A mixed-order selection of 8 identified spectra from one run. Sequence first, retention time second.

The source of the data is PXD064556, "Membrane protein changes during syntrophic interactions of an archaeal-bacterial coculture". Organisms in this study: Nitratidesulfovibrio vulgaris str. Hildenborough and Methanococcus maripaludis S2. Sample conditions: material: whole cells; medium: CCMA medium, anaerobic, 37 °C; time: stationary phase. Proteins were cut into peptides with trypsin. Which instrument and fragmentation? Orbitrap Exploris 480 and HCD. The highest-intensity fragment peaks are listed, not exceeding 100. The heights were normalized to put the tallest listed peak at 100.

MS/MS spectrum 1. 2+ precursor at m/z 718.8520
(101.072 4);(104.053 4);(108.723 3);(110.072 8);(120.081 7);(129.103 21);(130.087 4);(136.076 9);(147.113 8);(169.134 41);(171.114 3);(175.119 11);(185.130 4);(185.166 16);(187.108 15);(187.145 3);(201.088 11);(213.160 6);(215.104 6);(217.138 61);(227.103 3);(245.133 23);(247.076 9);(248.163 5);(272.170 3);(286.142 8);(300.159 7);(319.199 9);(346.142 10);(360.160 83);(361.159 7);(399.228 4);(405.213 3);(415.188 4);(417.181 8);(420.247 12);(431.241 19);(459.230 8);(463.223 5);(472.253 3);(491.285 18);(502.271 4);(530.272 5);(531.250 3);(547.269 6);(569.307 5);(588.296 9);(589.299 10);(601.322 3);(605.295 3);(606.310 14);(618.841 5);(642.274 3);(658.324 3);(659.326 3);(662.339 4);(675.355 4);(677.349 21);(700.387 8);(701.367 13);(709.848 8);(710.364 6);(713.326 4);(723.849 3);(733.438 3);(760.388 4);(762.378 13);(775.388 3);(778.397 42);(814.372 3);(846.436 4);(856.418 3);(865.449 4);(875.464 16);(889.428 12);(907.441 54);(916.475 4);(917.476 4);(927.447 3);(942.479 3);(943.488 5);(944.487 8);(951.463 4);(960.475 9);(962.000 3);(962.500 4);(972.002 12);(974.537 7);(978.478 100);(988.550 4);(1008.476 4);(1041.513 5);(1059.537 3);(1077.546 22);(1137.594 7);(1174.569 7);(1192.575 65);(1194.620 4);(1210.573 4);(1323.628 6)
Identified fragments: y10 = 978.478; b3 = 360.160; y12 = 1192.575; a2 = 217.138; y9 = 907.441; y8 = 778.397; b2 = 245.133; y11 = 1077.546; y1-H2O = 129.103; y7 = 677.349; y5 = 491.285; int. DV-CO = 187.108; y6 = 606.310; y4 = 420.247; y9-H2O = 889.428; int. AE = 201.088; int. MDV = 346.142; y10-H2O = 960.475; int. MD = 247.076; y6-H2O = 588.296; y3 = 319.199; p-H2O++ = 709.848; b4 = 459.230; int. DVA = 286.142; y1 = 147.113; int. MDVA = 417.181; int. VAE = 300.159; y12-H2O = 1174.569; y13 = 1323.628; int. DV = 215.104; b5 = 530.272; y2 = 248.163; y8-H2O = 760.388; y1-NH3 = 130.087; a5 = 502.271; imm M = 104.053; int. DVAE = 415.188; y11-H2O = 1059.537; int. VA = 171.114
Suggested sequence: LMDVAETADATATK (confidence 0.99)
Recorded at 20.8 min

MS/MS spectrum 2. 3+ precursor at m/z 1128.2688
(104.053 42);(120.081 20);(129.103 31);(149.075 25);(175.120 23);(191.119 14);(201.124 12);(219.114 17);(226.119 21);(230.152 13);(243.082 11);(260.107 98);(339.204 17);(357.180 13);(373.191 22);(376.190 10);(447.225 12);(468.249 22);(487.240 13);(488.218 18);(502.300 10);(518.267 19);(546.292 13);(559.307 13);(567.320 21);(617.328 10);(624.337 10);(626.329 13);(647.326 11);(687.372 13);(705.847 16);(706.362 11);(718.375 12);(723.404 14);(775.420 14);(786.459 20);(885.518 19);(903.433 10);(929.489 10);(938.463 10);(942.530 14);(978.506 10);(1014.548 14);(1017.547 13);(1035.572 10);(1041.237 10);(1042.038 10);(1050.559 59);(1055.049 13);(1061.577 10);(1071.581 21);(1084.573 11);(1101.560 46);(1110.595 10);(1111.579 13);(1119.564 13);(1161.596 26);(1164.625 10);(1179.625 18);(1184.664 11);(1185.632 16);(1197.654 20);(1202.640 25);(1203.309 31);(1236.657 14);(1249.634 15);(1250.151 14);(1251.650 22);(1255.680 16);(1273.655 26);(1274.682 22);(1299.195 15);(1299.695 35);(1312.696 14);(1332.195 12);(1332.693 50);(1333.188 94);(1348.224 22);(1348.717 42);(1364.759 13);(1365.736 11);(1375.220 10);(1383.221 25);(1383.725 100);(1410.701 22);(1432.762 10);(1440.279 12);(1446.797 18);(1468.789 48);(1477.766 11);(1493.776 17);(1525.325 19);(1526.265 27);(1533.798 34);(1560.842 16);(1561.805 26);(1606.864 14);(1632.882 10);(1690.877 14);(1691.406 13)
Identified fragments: b20-NH3++ = 1101.560; y23++ = 1348.717; imm M = 104.053; y1-H2O = 129.103; b10 = 1161.596; b11 = 1274.682; y10 = 1251.650; imm F = 120.081; b8 = 885.518; y12 = 1493.776; y22++ = 1299.195; y21++ = 1249.634; b9 = 1014.548; y13 = 1606.864; y6 = 775.420; y18++ = 1055.049; y10++ = 626.329; y8-H2O = 1017.547; b6 = 687.372; y19++ = 1111.579; b5 = 559.307; int. EQV = 357.180; b2 = 201.124; int. EFIG = 447.225; y5 = 647.326; y8 = 1035.572; y10-H2O++ = 617.328; int. VEF = 376.190; y9 = 1164.625
Suggested sequence: SITKEQVVEFIGNMTVLELSEFIKELEEK (confidence 0.99)
Probably co-isolated: GVPQIEVSFDIDANGIVNVAAK, 2+, precursor 1128.61. Ions: y5 = 502.300; b6 = 624.337; b7 = 723.404; y11 = 1071.581; y12 = 1184.664; y13 = 1299.695; y15 = 1533.798
Recorded at 56.5 min

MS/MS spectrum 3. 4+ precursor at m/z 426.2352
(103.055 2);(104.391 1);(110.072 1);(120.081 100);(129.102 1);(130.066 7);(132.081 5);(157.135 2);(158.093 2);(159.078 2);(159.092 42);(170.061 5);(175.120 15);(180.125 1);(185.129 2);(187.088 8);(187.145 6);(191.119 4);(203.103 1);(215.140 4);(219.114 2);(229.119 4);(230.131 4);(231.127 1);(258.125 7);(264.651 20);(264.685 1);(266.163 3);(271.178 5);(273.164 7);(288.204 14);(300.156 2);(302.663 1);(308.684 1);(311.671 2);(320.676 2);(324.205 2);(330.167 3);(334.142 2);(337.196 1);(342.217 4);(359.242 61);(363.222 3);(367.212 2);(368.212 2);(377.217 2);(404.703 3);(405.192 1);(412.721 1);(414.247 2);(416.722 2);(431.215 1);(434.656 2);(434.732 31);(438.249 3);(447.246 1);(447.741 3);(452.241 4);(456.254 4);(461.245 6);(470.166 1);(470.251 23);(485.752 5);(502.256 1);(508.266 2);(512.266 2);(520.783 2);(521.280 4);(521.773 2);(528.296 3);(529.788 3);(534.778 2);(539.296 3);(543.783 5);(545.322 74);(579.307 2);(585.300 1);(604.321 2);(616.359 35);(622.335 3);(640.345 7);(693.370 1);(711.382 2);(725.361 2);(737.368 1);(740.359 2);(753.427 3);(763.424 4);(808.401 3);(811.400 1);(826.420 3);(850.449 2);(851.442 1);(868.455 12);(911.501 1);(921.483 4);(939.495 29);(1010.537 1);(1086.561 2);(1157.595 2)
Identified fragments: imm F = 120.081; y4 = 545.322; y3 = 359.242; imm W = 159.092; y5 = 616.359; b8++ = 434.732; b9 = 939.495; b9++ = 470.251; y4-NH3++ = 264.651; y1 = 175.120; y2 = 288.204; b8 = 868.455; y4++ = 273.164; b6 = 640.345; int. AW = 258.125; b9-H2O++ = 461.245; int. TL-CO = 187.145; b10++ = 543.783; y2-NH3 = 271.178; b5-H2O = 521.280; int. AW-CO = 230.131; b9-H2O = 921.483; int. LD = 229.119; int. TL = 215.140; y6 = 763.424; int. AF-CO = 191.119; y3-NH3 = 342.217; b6-H2O = 622.335; y4-NH3 = 528.296; int. TLD = 330.167; b7 = 753.427; b5 = 539.296; b2 = 266.163; b4 = 438.249; b11++ = 579.307; int. AL-CO = 157.135; b10 = 1086.561; y1-NH3 = 158.093; b7-H2O++ = 368.212; int. LDA = 300.156; int. AL = 185.129; b7++ = 377.217; int. AF = 219.114; b3 = 367.212; b11 = 1157.595; b10-H2O++ = 534.778; b8-H2O = 850.449; int. DAF = 334.142; b6-H2O++ = 311.671; b6++ = 320.676; int. TTLD = 431.215; y3++ = 180.125; y5++ = 308.684; int. TT = 203.103; a9 = 911.501; int. FAW = 405.192; imm H = 110.072
Suggested sequence: KHTATTLDAFAWALR (confidence 0.99)
Recorded at 32.6 min

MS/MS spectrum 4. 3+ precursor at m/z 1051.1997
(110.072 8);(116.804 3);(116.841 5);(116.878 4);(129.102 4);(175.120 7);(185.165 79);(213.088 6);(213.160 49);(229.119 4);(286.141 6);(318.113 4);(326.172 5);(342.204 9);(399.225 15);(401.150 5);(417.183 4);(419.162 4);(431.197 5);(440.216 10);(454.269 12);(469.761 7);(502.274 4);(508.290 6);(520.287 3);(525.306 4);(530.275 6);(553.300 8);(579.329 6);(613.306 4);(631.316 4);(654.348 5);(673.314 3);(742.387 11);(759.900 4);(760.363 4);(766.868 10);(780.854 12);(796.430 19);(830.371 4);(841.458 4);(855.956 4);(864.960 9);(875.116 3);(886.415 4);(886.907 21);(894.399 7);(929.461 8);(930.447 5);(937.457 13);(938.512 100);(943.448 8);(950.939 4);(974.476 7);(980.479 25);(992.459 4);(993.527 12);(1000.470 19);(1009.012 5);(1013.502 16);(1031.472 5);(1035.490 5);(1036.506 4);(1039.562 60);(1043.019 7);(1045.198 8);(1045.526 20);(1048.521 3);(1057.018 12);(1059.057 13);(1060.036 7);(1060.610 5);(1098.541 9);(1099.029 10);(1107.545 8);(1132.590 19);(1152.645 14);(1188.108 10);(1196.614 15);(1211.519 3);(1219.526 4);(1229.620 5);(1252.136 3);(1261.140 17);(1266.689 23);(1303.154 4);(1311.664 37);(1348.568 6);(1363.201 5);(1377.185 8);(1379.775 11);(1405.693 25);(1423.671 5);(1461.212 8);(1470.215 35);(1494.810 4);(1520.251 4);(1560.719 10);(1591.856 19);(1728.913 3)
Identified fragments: y8 = 938.512; a2 = 185.165; y9 = 1039.562; b2 = 213.160; y22++ = 1311.664; y25++ = 1470.215; y24++ = 1405.693; y25+++ = 980.479; y11 = 1266.689; b15++ = 886.907; p-NH3+++ = 1045.526; b17++ = 1000.470; y14 = 1591.856; y14++ = 796.430; y19++ = 1132.590; y21++ = 1261.140; y26+++ = 1013.502; y20++ = 1196.614; b4 = 399.225; y10 = 1152.645; y18++ = 1059.057; b18++ = 1057.018; y17++ = 993.527; y6 = 742.387; y12 = 1379.775; b19-NH3++ = 1099.029; int. PDIN = 440.216; b13 = 1560.719; y20-NH3++ = 1188.108; b3 = 342.204; y15++ = 864.960; b19-H2O++ = 1098.541; b16++ = 943.448; imm H = 110.072; p-H2O+++ = 1045.198; y25-H2O++ = 1461.212; int. PDINI = 553.300; y23++ = 1377.185; b19++ = 1107.545; y1 = 175.120; y8++ = 469.761; int. PD = 213.088; y4 = 508.290; int. VEG = 286.141; y5 = 579.329; int. PDINIT = 654.348; b9 = 1035.490; b12 = 1423.671; int. PDI = 326.172; int. EGM = 318.113; b6 = 631.316; y22-NH3++ = 1303.154; b7 = 760.363; y7 = 841.458; int. EGMT = 419.162; int. VE = 229.119; y15-H2O++ = 855.956; b6-H2O = 613.306; y13 = 1494.810; int. VEGM = 417.183; y15 = 1728.913; y21-H2O++ = 1252.136; y9++ = 520.287
Suggested sequence: IVEGMTEQFMKEHPDINITPVYAGIYR (confidence 0.99)
Recorded at 35.6 min

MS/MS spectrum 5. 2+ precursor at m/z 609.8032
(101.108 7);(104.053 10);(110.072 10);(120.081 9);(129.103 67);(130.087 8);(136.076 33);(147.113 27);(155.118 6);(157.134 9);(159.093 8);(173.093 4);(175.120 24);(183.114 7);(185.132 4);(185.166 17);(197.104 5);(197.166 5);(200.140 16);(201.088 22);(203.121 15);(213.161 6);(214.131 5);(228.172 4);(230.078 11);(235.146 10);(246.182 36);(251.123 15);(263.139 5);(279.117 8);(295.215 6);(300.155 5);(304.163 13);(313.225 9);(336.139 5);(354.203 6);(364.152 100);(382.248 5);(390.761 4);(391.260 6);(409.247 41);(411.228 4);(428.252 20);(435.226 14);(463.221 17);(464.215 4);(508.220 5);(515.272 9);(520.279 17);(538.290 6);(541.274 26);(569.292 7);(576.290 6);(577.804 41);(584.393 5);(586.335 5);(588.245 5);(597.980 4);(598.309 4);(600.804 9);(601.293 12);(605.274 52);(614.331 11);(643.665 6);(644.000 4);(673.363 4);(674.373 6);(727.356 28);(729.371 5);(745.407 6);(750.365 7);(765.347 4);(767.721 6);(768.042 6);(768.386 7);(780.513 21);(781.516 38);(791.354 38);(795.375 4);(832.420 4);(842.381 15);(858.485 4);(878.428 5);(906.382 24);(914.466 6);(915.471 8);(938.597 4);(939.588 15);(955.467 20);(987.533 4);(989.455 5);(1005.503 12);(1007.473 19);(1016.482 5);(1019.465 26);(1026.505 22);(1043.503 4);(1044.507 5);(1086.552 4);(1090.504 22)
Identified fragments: y5 = 605.274; p-CH4SO++ = 577.804; y6 = 791.354; y6-CH4SO = 727.356; y5-CH4SO = 541.274; y8 = 1019.465; y1 = 175.120; y7 = 906.382; y9 = 1090.504; y9-CH4SO = 1026.505; b4 = 428.252; y8-CH4SO = 955.467; b2 = 200.140; y7-CH4SO = 842.381; y2 = 304.163; p-NH3++ = 601.293; b5 = 614.331; imm M = 104.053; p-H2O++ = 600.804; b3 = 313.225; imm W = 159.093; a1 = 101.108; b2-NH3 = 183.114; b3-H2O = 295.215; int. ALD = 300.155; y4 = 508.220; a5 = 586.335; y5-NH3 = 588.245; b4-NH3 = 411.228
Suggested sequence: KALDWPGM[Oxidation]ER (confidence 0.99)
Recorded at 18.1 min

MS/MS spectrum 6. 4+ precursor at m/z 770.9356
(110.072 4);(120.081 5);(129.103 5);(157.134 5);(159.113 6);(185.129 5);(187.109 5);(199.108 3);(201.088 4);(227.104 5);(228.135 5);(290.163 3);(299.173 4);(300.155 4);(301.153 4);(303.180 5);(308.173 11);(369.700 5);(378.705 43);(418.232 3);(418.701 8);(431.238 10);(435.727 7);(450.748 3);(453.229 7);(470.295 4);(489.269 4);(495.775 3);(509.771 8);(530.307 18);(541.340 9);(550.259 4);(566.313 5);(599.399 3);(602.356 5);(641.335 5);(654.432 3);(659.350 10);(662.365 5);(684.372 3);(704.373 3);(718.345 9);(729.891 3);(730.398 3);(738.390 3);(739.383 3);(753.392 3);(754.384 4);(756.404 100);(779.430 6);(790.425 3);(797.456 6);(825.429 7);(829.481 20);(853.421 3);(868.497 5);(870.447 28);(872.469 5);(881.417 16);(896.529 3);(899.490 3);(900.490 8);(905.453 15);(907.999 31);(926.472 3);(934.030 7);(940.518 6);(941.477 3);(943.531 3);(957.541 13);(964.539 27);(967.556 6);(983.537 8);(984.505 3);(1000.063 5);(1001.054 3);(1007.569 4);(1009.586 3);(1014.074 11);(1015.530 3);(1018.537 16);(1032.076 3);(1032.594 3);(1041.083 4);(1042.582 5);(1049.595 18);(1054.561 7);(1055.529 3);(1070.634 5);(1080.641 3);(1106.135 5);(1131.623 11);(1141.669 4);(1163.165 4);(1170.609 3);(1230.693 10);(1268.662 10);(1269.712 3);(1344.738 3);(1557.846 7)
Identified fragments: y7 = 756.404; y7++ = 378.705; b17++ = 907.999; y8 = 870.447; b18++ = 964.539; b20++ = 1049.595; y5 = 530.307; b10 = 1018.537; b9 = 905.453; b19++ = 1014.074; b3 = 308.173; b11 = 1131.623; y4 = 431.238; y6 = 659.350; b12 = 1230.693; y9 = 983.537; b10++ = 509.771; b9++ = 453.229; y10 = 1054.561; b15 = 1557.846; y8++ = 435.727; b15++ = 779.430; b11++ = 566.313; int. AL-CO = 157.134; int. PE = 227.104; int. LN = 228.135; y3 = 303.180; y6-H2O = 641.335; b21++ = 1106.135; b7 = 662.365; int. AL = 185.129; y7-H2O++ = 369.700; imm H = 110.072; int. GLQ = 299.173; b20-NH3++ = 1041.083; b22++ = 1163.165; b14++ 13C = 730.398; y8-NH3 = 853.421; b3-H2O = 290.163; b17-NH3++ = 899.490; b8 = 790.425; y7-H2O = 738.390; y7-NH3 = 739.383; b14++ = 729.891; int. PE-CO = 199.108; b13 = 1344.738
Suggested sequence: GLHPSGLQDILVNNVKELVALNPEVQGAR (confidence 0.99)
Recorded at 46.0 min

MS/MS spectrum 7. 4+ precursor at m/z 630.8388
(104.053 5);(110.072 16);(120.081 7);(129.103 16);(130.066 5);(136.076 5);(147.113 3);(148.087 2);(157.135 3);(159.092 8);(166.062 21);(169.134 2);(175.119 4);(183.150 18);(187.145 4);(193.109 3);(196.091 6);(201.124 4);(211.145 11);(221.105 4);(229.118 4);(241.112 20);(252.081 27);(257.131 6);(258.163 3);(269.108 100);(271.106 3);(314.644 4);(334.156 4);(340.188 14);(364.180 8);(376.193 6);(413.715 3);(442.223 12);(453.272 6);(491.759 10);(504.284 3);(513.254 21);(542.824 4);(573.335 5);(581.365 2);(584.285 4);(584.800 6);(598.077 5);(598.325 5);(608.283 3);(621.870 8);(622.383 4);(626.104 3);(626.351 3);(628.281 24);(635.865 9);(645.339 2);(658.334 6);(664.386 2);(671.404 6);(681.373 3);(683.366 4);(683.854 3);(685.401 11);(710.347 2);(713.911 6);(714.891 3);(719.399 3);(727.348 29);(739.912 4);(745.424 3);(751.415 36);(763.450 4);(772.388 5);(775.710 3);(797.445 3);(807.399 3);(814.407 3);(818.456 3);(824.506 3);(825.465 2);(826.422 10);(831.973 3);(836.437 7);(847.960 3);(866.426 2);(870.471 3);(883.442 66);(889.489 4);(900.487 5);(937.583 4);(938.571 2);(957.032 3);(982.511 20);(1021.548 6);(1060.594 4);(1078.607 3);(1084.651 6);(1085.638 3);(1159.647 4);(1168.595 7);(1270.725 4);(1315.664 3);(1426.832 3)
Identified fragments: b2 = 269.108; y8 = 883.442; y19+++ = 751.415; y6 = 727.348; y5 = 628.281; y4 = 513.254; a2 = 241.112; y9 = 982.511; int. PI-CO = 183.150; imm H = 110.072; int. PIE = 340.188; y8++ = 442.223; int. PI = 211.145; y7 = 826.422; y9++ = 491.759; imm W = 159.092; y6++ = 364.180; imm F = 120.081; y14++ = 836.437; y10 = 1168.595; int. PIEI = 453.272; y11++ = 658.334; y17++ = 1021.548; y4++ = 257.131; y3 = 376.193; y10++ = 584.800; imm M = 104.053; y20++++ 13C = 598.325; y15++ = 900.487; y13++ = 772.388; y20++++ = 598.077; int. FW = 334.156; y5++ = 314.644; y1 = 175.119; int. DI = 229.118; int. DI-CO = 201.124; y16++ = 957.032; y7++ = 413.715; int. KDIF = 504.284; y17+++ = 681.373; b5 = 608.283; b14++ = 847.960; y11 = 1315.664; int. PIEIK = 581.365; y8-NH3 = 866.426
Suggested sequence: MHPIEIKKDIFWVGVVDHNSR (confidence 0.99)
Recorded at 28.7 min

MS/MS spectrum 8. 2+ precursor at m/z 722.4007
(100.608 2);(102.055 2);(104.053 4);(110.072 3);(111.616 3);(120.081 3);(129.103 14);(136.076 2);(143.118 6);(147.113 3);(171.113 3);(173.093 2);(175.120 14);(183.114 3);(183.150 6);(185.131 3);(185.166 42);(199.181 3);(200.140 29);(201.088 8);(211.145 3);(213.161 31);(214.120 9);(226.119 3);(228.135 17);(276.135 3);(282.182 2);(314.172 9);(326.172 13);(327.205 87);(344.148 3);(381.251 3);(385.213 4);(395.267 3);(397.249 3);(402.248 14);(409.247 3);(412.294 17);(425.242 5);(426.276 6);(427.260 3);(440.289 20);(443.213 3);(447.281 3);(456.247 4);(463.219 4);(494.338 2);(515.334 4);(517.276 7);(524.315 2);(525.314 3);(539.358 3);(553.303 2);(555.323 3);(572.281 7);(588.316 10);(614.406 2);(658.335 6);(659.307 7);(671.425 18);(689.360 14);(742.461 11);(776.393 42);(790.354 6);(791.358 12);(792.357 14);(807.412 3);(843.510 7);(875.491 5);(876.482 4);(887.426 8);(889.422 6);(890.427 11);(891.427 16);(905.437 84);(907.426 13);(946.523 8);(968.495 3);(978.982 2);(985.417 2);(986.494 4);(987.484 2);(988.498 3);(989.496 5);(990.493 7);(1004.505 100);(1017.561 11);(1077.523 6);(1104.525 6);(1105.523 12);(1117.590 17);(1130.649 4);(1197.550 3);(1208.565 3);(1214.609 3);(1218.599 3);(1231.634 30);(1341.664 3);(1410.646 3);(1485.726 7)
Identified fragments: y9 = 1004.505; b3 = 327.205; y8 = 905.437; y7 = 776.393; a2 = 185.166; b2 = 213.161; y11 = 1231.634; int. NI-CO = 200.140; b4 = 440.289; y10 = 1117.590; int. NI = 228.135; a4 = 412.294; y3 = 402.248; y1 = 175.120; y6 = 689.360; y5 = 588.316; int. VN = 214.120; y8-H2O = 887.426; y4 = 517.276; int. VNIV = 426.276; int. NIVE = 456.247; y9-H2O = 986.494; b5 = 539.358; y11-NH3 = 1214.609; int. TA = 173.093; imm E = 102.055; y9-NH3 = 987.484
Suggested sequence: IVNIVESTADQVR (confidence 0.99)
Probably co-isolated: EAIIAATDTAGIVAK, 2+, precursor 722.41. Ions: y1 = 147.113; b2 = 201.088; b3 = 314.172; b4 = 427.260; y9 = 875.491; y10 = 946.523; y11 = 1017.561; y12 = 1130.649
Recorded at 26.9 min